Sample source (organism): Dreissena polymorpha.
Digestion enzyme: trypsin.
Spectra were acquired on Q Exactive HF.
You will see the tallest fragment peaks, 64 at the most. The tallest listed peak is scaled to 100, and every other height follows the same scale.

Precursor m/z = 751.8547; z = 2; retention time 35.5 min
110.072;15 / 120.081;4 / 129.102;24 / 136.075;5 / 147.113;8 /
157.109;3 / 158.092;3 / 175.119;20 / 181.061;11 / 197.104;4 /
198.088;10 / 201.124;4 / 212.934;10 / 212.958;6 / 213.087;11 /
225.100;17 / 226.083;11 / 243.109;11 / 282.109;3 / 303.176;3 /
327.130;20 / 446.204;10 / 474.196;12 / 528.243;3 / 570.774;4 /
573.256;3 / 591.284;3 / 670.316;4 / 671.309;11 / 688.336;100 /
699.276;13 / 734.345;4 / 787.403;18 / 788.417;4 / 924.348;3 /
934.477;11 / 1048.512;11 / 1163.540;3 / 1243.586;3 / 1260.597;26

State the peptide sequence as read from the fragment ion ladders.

Converting the precursor at m/z 751.8547 (2+) to neutral mass gives 1501.695 Da.

y series, read from the C-terminus, starting from water plus a proton (19.018):
y1 175.119: +156.101 = R
y2 303.176: +128.057 = Q
y 591.284: +288.108 = tentatively C(+57.02) + K, or C(+57.02) + Q, order unknown
y 688.336: +97.052 = P
y 787.403: +99.067 = V
y 934.477: +147.074 = F
y 1048.512: +114.035 = N
y 1163.540: +115.028 = D
y 1260.597: +97.057 = P
Gap between the last y ion and the whole peptide (MH+): 242.11 = tentatively N + Q, order unknown

From these steps alone: <gap 242.11>PDNFVP<gap 288.108>QR.

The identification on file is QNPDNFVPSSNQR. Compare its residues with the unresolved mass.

QN accounts for the 242.11 gap (calc. 242.102).
SSN accounts for the 288.108 gap (calc. 288.107).
Whole peptide: calculated 1501.691 Da, measured 1501.695.

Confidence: almost certain
Fragment annotation: y1+ at 175.119, y2+ at 303.176, y5+ at 591.284, y6+ at 688.336, y7+ at 787.403, y8+ at 934.477, y9+ at 1048.512, y10+ at 1163.540, y11+ at 1260.597, b2+ at 243.109, y1-H2O+ at 157.109, y1-NH3+ at 158.092, y6-H2O+ at 670.316, y6-NH3+ at 671.309, y11-NH3+ at 1243.586, b2-H2O+ at 225.100, b2-NH3+ at 226.083, b6-NH3+ at 699.276, int. PD at 213.087, int. NPD at 327.130, int. PDNF at 474.196, imm F at 120.081